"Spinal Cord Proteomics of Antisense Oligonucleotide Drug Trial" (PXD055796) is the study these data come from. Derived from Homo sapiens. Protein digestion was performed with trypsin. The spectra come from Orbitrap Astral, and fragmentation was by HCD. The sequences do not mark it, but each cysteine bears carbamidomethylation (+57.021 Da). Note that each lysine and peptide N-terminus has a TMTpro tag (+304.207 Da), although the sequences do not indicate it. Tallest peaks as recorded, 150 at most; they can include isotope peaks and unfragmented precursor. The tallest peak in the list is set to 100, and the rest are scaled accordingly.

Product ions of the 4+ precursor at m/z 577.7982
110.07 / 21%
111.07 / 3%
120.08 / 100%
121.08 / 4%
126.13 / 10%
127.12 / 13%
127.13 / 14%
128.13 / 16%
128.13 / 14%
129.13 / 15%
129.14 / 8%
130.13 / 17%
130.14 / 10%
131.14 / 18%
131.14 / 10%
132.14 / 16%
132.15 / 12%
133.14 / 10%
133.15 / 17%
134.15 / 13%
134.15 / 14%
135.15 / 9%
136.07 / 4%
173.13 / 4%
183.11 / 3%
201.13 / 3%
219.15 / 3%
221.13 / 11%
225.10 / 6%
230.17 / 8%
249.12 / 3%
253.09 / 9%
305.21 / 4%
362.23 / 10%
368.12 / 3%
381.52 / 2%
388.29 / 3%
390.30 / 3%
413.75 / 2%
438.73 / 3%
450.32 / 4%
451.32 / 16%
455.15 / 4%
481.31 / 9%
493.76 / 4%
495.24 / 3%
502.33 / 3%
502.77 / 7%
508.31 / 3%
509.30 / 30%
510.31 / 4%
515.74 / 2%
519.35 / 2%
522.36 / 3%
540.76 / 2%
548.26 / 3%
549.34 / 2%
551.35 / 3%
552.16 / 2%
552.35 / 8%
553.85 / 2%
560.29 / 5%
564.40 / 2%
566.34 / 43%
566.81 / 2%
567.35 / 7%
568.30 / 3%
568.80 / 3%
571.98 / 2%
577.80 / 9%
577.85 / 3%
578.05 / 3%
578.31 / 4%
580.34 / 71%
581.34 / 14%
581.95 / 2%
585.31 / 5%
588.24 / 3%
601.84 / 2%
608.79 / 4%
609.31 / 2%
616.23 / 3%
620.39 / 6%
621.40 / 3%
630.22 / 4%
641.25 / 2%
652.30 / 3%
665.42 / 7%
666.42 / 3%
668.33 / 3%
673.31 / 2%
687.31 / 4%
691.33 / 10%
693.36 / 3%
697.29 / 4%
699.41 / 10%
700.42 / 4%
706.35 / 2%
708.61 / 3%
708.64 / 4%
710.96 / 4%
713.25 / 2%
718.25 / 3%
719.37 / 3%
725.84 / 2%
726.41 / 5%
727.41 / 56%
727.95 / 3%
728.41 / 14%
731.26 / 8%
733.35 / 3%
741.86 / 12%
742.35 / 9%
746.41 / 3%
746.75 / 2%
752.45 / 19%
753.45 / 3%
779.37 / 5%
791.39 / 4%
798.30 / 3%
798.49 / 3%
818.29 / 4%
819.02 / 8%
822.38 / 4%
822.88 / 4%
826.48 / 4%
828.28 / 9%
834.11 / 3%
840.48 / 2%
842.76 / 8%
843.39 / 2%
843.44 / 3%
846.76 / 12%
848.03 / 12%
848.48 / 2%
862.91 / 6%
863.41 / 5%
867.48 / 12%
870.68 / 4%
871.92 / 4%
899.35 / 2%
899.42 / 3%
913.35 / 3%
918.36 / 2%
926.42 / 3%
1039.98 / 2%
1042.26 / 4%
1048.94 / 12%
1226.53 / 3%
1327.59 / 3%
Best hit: GFAFVTFDDHDSVDK
Confidence in the match: near certain, 99%
Molecular formula: C93[13C]14H156N20[15N]4O32
Monoisotopic mass: 2307.1669 Da
Backbone bonds with an ion: 13 of 14
Precursor neutral mass: 2307.164 Da
Stretches of unproven order: F7-D8
Fragment assignments: 110.07 is immonium H | 111.07 is immonium H isotope | 120.08 is immonium F | 121.08 is immonium F isotope | 126.13 is tag reporter | 127.12 is tag reporter | 127.13 is tag reporter | 128.13 is tag reporter | 128.13 is tag reporter | 129.13 is tag reporter | 129.14 is tag reporter | 130.13 is tag reporter | 130.14 is tag reporter | 131.14 is tag reporter | 131.14 is tag reporter | 132.14 is tag reporter | 132.15 is tag reporter | 133.14 is tag reporter | 133.15 is tag reporter | 134.15 is tag reporter | 134.15 is tag reporter | 135.15 is tag reporter | 221.13 is int TF-CO | 225.10 is int DH-CO | 249.12 is int TF | 253.09 is int DH | 305.21 is cleaved tag | 362.23 is b1 | 368.12 is int DDH | 451.32 is y1 | 455.15 is int DHDS | 481.31 is a2 | 493.76 is y6-H2O^2 | 502.77 is y6^2 | 509.30 is b2 | 510.31 is b2 isotope | 552.35 is a3 | 560.29 is y7^2 | 566.34 is y2 | 567.35 is y2 isotope | 577.80 is precursor^4 | 578.05 is precursor^4 isotope | 580.34 is b3 | 581.34 is b3 isotope | 608.79 is y8-H2O^2 | 665.42 is y3 | 666.42 is y3 isotope | 691.33 is y9^2 | 699.41 is a4 | 700.42 is a4 isotope | 727.41 is b4 | 728.41 is b4 isotope | 733.35 is y10-NH3^2 | 741.86 is y10^2 | 742.35 is y10^2 isotope | 752.45 is y4 | 753.45 is y4 isotope | 791.39 is y11^2 | 822.38 is b12^2 | 822.88 is b12^2 isotope | 826.48 is b5 | 862.91 is b13-H2O^2 | 863.41 is b13-H2O^2 isotope | 867.48 is y5 | 871.92 is b13^2